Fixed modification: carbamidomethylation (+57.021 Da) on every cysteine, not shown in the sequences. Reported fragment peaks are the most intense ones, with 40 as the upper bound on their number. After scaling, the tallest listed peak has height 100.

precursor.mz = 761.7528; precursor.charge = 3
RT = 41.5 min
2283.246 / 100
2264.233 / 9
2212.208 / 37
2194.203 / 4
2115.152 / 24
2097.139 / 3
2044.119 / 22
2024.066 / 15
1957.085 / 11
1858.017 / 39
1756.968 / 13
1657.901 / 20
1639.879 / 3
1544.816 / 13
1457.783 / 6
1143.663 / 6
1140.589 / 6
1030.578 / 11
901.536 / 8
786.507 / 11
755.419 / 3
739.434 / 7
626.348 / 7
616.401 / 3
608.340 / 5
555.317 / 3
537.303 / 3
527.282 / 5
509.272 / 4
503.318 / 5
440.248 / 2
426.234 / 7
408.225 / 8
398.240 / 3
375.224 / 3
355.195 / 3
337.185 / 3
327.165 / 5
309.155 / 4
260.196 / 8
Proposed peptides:
1) APASVTVISGQEIEDGLIKDIK - high, 99%
Modified residues: none
Theoretical neutral mass: 2282.2369 Da
Error: -0.2 ppm
Explained intensity: 96%
Bond coverage: 17 of 21
From protein: TonB-dependent outer membrane channel HutA (hutA, A0A0H3CA06)
Location: 53-74
Organism: Caulobacter vibrioides
Peak assignments:
260.196	y2
309.155	b4-H2O
327.165	b4
355.195	int(PASV)
375.224	y3
398.240	a5
408.225	b5-H2O
426.234	b5
503.318	y4
509.272	b6-H2O
527.282	b6
555.317	int(PASVTV)
608.340	b7-H2O
616.401	y5
626.348	b7
739.434	b8
786.507	y7
901.536	y8
1030.578	y9
1140.589	b12
1143.663	y10
1457.783	y13
1544.816	y14
1639.879	y15-H2O
1657.901	y15
1756.968	y16
1858.017	y17
1957.085	y18
2024.066	b20
2044.119	y19
2097.139	y20-H2O
2115.152	y20
2194.203	y21-H2O
2212.208	y21
2283.246	precursor

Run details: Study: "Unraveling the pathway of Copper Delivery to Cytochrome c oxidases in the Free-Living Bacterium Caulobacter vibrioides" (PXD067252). The sample is from Caulobacter vibrioides NA1000. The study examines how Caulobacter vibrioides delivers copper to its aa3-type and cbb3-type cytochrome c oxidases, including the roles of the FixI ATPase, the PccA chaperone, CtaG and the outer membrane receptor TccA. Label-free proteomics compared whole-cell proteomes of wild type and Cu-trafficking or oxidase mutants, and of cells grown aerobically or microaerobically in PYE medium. Sample details: strain: NA1000; material: whole cells. Protease for the digest: trypsin. The experiment used timsTOF Pro as its mass spectrometer.